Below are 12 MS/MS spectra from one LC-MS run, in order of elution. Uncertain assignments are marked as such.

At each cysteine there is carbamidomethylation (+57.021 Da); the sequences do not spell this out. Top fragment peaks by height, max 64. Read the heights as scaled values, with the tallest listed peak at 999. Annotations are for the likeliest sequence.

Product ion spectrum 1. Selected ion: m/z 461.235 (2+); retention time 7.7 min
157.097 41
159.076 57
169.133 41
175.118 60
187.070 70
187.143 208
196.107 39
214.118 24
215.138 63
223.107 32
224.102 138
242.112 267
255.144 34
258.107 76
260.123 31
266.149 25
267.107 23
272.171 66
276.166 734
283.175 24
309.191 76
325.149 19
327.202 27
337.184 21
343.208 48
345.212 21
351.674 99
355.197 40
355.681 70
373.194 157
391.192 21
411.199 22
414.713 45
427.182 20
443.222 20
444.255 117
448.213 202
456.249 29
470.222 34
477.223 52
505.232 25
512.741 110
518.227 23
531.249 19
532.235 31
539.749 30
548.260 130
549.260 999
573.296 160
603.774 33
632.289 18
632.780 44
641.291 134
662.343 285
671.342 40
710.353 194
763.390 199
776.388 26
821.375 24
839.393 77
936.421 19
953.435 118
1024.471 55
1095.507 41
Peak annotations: 175.118: y1; 276.166: y2; 391.192: y3; 448.213: y4; 549.260: y5; 662.343: y6; 763.390: y7; 159.076: b2; 260.123: b3; 531.249: y5-18; 532.235: y5-17; 373.194: y7-18^2; 242.112: b3-18; 355.197: b4-18; 187.143: int(TI-28); 215.138: int(TI)
Rank 1: GTTITGDTR
How sure: confident

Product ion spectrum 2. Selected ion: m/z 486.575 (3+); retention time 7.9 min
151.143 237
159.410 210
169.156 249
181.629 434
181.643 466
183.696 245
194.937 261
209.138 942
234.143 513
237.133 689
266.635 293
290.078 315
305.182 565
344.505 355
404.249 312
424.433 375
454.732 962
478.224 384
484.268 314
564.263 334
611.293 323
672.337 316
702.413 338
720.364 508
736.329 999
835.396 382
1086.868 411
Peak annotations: 234.143: y2; 305.182: y3; 404.249: y4; 702.413: y7; 484.268: y9^2
Rank 1: ASM[+15.9949]ANHQANLVASK
How sure: fairly confident

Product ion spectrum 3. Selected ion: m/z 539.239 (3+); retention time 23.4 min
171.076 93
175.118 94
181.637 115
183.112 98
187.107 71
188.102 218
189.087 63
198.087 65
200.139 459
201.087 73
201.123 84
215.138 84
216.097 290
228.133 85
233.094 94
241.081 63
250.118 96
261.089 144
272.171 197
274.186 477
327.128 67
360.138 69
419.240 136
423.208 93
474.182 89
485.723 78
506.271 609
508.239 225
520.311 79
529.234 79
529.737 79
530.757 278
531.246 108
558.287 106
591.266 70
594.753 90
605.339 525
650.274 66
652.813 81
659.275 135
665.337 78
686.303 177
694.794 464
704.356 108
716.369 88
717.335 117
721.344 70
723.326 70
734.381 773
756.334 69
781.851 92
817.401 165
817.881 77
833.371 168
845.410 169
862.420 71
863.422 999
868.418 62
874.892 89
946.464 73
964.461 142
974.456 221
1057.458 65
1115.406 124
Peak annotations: 175.118: y1; 274.186: y2; 686.303: y5; 833.371: y6; 485.723: y7^2; 1057.458: y8; 529.234: y8^2; 594.753: y9^2; 659.275: y10^2; 694.794: y11^2; 228.133: b2; 650.274: y10-18^2; 200.139: a2; 529.737: y8^2+i
Rank 1: NLAEMSHFHCDVR
How sure: confident

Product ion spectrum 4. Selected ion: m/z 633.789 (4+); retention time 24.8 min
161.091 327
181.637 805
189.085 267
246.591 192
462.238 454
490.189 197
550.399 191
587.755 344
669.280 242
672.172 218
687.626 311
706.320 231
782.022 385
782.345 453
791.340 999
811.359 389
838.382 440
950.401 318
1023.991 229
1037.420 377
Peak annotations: 950.401: y8; 1037.420: y9; 587.755: y10^2; 669.280: y11^2; 791.340: y13^2; 706.320: y18^3; 782.022: y20^3; 189.085: b2; 838.382: b8; 782.345: y13-18^2; 161.091: a2
Rank 1: TSNLGHNNLPFYHSNDTTDEQK
How sure: fairly confident

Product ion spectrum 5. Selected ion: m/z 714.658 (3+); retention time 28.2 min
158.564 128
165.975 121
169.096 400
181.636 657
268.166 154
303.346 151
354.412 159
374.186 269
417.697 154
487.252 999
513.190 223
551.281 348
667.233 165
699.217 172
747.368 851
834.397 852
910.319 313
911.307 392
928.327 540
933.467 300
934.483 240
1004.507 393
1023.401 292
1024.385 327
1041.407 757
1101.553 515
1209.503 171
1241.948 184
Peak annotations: 487.252: y4; 747.368: y6; 374.186: y6^2; 834.397: y7; 417.697: y7^2; 933.467: y8; 1004.507: y9; 1101.553: y10; 551.281: y10^2; 928.327: b8; 1041.407: b9; 1209.503: b11; 667.233: b6-17; 910.319: b8-18; 911.307: b8-17; 1023.401: b9-18; 1024.385: b9-17; 169.096: int(PA); 268.166: int(PAV)
Rank 1: QTHSDDEDLPAVSPYPNEK
How sure: fairly confident

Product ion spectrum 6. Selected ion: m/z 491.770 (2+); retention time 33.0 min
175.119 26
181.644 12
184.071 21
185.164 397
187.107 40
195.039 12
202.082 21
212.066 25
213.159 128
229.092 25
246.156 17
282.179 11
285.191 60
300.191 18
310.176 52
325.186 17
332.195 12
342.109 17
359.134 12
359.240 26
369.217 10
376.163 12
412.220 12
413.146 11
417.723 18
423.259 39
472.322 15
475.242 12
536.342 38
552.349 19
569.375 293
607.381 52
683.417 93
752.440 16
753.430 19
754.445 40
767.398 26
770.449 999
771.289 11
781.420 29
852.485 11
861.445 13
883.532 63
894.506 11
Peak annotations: 310.176: y2; 423.259: y3; 536.342: y4; 607.381: y5; 754.445: y6; 229.092: b2; 376.163: b3; 369.217: y6-17^2; 212.066: b2-17; 359.134: b3-17
Rank 1: NNFAIIYK
How sure: fairly confident

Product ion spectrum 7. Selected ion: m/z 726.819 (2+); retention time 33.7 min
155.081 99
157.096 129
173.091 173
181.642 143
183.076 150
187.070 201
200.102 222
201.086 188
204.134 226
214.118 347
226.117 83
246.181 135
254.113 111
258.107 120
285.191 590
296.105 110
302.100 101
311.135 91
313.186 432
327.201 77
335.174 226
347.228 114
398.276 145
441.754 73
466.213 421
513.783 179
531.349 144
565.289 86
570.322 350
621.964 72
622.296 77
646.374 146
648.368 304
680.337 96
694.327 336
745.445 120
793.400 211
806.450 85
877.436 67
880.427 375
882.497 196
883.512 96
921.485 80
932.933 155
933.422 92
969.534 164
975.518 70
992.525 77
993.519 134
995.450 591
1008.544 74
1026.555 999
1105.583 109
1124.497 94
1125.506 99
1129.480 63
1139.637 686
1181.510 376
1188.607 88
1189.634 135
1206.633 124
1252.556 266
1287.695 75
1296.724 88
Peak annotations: 204.134: y2; 335.174: y3; 466.213: y4; 565.289: y5; 694.327: y6; 793.400: y7; 880.427: y8; 995.450: y9; 1124.497: y10; 1181.510: y11; 1252.556: y12; 201.086: b2; 183.076: b2-18; 254.113: b3-18; 311.135: b4-18; 173.091: a2; 200.102: int(AAG); 258.107: int(AGE); 302.100: int(GED); 1125.506: y10+i
Rank 1: EAAGEDSVEVMMGK
How sure: confident

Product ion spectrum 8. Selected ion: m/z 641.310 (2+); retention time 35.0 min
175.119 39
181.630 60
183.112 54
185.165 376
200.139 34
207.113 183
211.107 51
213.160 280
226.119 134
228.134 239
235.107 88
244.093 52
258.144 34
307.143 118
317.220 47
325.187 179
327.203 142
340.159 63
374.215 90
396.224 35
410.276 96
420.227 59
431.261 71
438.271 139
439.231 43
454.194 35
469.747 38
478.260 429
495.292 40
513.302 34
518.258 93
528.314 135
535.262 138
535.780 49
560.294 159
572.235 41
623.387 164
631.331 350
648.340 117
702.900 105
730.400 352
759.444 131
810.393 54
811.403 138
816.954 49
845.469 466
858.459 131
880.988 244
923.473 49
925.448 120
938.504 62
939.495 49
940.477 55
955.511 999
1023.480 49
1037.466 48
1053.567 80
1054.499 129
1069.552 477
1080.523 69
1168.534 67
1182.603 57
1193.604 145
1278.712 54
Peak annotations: 307.143: y2; 420.227: y3; 535.262: y4; 648.340: y5; 811.403: y6; 925.448: y7; 1054.499: y8; 1168.534: y9; 228.134: b2; 1037.466: y8-17; 211.107: b2-17; 454.194: b4-17; 200.139: a2
Rank 1: LNENYLDICK
How sure: fairly confident

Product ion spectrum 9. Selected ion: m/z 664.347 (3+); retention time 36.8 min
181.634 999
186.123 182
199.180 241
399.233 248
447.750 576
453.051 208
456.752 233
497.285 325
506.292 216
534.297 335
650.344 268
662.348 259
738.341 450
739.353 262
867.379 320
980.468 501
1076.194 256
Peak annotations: 738.341: y6; 867.379: y7; 980.468: y8; 456.752: b9^2; 506.292: b10^2; 447.750: b9-18^2; 497.285: b10-18^2; 199.180: a2
Rank 1: LIGHHGPISVLEFNDTNK
How sure: tentative

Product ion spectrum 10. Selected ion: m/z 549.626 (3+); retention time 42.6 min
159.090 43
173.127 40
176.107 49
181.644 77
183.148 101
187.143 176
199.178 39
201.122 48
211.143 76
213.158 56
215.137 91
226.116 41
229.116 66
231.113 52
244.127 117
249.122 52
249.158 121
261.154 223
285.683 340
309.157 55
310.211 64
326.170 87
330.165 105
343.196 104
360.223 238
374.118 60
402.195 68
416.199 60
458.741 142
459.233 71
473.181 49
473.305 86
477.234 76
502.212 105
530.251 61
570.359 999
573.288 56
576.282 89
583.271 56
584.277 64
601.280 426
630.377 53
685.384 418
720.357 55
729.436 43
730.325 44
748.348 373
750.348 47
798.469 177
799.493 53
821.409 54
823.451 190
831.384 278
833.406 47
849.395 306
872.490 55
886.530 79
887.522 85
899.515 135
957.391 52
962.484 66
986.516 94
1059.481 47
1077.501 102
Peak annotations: 261.154: y2; 360.223: y3; 473.305: y4; 570.359: y5; 285.683: y5^2; 685.384: y6; 343.196: y6^2; 798.469: y7; 899.515: y8; 244.127: b2; 502.212: b4; 601.280: b5; 748.348: b6; 849.395: b7; 962.484: b8; 1077.501: b9; 226.116: b2-18; 583.271: b5-18; 831.384: b7-18; 416.199: b7-18^2; 530.251: b9-18^2; 573.288: a5; 720.357: a6; 183.148: int(PI-28); 187.143: int(TL-28); 201.122: int(EV-28); 211.143: int(PI); 213.158: int(IV); 215.137: int(TL); 229.116: int(EV); 231.113: int(FT-18); 249.122: int(FT); 310.211: int(PIV); 326.170: int(LDP); 330.165: int(TLD); 374.118: int(DEE); 477.234: int(EVFT)
Rank 1: KDEEVFTLDPIVNK
How sure: confident

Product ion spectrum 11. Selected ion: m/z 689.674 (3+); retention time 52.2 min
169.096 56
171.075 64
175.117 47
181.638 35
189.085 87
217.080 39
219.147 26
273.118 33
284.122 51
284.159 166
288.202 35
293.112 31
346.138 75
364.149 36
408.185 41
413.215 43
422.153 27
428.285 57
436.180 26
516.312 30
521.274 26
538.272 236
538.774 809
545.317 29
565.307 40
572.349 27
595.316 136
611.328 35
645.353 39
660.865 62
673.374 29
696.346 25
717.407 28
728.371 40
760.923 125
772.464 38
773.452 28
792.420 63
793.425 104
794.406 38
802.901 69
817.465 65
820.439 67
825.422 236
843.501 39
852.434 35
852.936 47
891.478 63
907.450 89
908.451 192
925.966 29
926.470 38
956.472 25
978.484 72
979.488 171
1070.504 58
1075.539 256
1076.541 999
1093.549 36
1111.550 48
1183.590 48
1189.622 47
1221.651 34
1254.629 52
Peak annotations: 175.117: y1; 565.307: y4; 728.371: y5; 825.422: y6; 413.215: y6^2; 1070.504: y8; 1183.590: y9; 1254.629: y10; 696.346: y11^2; 802.901: y14^2; 852.434: y15^2; 925.966: y16^2; 217.080: b2; 364.149: b3; 1111.550: b11; 346.138: b3-18; 979.488: b10-18; 189.085: a2; 852.936: y15^2+i; 926.470: y16^2+i
Rank 1: DTFVAAAHALNMPYYQVR
How sure: confident
Another precursor seems to contribute: STLPADFEEVLR [z=2] - 288.202: y2; 516.312: y4; 645.353: y5; 792.420: y6; 907.450: y7; 978.484: y8; 1075.539: y9

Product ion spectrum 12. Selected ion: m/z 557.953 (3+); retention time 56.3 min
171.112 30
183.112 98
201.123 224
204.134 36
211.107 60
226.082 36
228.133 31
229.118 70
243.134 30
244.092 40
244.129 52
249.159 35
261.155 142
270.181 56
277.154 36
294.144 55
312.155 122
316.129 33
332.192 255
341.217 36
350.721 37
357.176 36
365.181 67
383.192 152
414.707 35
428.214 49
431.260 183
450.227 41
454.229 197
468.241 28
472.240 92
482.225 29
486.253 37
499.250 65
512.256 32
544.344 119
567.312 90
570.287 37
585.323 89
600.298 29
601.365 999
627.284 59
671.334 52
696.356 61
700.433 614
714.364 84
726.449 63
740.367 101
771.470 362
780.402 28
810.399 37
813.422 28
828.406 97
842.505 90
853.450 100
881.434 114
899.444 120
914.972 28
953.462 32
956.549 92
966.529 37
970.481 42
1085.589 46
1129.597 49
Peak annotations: 512.256: y4; 627.284: y5; 740.367: y6; 853.450: y7; 966.529: y8; 1129.597: y9; 228.133: b2; 211.107: b2-17
Rank 1: INWEYIIIDEAHR
How sure: fairly confident

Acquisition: Derived from Saccharomyces cerevisiae. Sample conditions: strain: BY4741; material: isolated vacuoles; genotype: vps35 deletion; time: stationary phase. Protease: trypsin. Instrument: Orbitrap Eclipse; fragmentation: HCD.